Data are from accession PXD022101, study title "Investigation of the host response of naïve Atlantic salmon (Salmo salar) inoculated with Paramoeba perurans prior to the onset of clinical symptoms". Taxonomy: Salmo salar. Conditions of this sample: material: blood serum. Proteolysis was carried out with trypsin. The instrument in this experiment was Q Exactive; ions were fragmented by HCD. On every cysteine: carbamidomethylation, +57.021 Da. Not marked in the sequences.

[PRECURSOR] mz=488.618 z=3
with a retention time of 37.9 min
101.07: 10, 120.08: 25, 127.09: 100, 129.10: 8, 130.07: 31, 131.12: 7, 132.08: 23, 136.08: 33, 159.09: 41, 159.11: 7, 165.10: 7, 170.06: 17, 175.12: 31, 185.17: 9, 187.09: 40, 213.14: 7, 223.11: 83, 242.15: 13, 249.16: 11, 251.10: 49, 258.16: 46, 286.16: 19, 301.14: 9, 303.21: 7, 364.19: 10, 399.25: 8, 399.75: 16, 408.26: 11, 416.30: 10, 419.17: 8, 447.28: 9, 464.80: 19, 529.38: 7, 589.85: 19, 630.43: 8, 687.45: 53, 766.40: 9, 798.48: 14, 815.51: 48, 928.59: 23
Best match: VWSYLQGTLLKR (prob. 0.98)
PTMs: none
Formula: C69H110N18O17
Calculated monoisotopic mass: 1462.8296 Da
Matched intensity: 64%
Bonds covered: 9 of 11
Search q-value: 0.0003
Residues whose order the peaks leave open: V1-W2, S3-Y4
Marked peaks:
ion	m/z
int SY-CO	223.11
y6	687.45
int SY	251.10
y7	815.51
a2	258.16
imm. W	159.09
imm. Y	136.08
y1	175.12
y8	928.59
y8 2+	464.80
y10 2+	589.85
b2	286.16
y7-NH3 2+	399.75
y7-NH3	798.48
int LQ	242.15
y7 2+	408.26
int SYL	364.19
y3	416.30
imm. Q	101.07
y5	630.43
y7-H2O 2+	399.25
y2	303.21
y4	529.38